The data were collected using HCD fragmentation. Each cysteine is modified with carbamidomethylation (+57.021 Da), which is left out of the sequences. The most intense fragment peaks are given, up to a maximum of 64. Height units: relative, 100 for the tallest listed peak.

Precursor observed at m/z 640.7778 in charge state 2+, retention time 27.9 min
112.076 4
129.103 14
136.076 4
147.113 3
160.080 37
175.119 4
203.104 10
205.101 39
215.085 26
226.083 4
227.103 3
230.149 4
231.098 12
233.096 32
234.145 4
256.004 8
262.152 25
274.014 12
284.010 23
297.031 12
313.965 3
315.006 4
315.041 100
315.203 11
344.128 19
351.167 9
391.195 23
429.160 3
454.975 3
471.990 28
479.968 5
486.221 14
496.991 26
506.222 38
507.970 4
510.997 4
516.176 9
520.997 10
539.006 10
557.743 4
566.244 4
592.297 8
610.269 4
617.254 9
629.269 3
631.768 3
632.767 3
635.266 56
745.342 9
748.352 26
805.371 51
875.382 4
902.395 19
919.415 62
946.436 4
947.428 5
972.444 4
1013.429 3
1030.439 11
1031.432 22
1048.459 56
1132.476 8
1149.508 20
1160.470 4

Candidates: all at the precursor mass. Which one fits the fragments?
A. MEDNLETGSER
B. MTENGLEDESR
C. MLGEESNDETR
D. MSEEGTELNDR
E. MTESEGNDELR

Answer: B
Per candidate, the matched b and y ions number 3 for A, 11 for B, 2 for C, 2 for D and 5 for E.

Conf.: near certain, 99%
Assigned peaks: 175.119: y1, 262.152: y2, 391.195: y3, 506.222: y4, 635.266: y5, 748.352: y6, 805.371: y7, 919.415: y8, 1048.459: y9, 1149.508: y10, 233.096: b2, 617.254: y5-H2O, 902.395: y8-NH3, 1030.439: y9-H2O, 1031.432: y9-NH3, 1132.476: y10-NH3, 215.085: b2-H2O, 344.128: b3-H2O, 516.176: b5-NH3, 629.269: b6-NH3, 205.101: a2, 631.768: parent-H2O^2, 203.104: internal-TE-CO, 231.098: internal-TE